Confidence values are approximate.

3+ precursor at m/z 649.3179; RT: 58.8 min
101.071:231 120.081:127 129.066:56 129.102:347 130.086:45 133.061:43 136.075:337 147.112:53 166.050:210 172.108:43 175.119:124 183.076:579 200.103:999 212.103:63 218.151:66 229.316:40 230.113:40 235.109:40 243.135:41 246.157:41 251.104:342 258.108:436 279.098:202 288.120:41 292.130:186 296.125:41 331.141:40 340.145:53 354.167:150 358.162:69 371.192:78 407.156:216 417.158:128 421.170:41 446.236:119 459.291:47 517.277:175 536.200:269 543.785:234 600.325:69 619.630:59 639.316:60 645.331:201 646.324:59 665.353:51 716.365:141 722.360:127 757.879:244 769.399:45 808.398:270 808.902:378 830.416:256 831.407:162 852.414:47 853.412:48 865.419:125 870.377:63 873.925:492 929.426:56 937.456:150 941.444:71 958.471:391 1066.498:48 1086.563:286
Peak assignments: 101.071 imm. Q | 172.108 a2 | 175.119 y1 | 183.076 b2-NH3 | 200.103 b2 | 243.135 int. EI | 246.157 y2 | 288.120 int. TAD | 331.141 b3 | 358.162 int. DEI | 417.158 int. TADE | 446.236 y4 | 517.277 y5 | 543.785 y10^2+ | 600.325 y11^2+ | 645.331 y6 | 716.365 y7 | 722.360 y13^2+ | 757.879 y14^2+ | 808.398 y15^2+ | 808.902 y15^2+ isotope | 830.416 y8 | 865.419 y16-NH3^2+ | 873.925 y16^2+ | 929.426 y17-NH3^2+ | 941.444 y9-NH3 | 958.471 y9 | 1086.563 y10
Rank 1: AQMTADEIKQNAQAEAAR 0.99
Formula: C78H132N26O30S
Matched intensity: 58%
Precursor neutral mass: 1944.932 Da
Order not shown by the fragments: A1-Q2, D6-E7, E15-A16

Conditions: Protease: trypsin. Instrument: Q Exactive HF (fragmentation by HCD).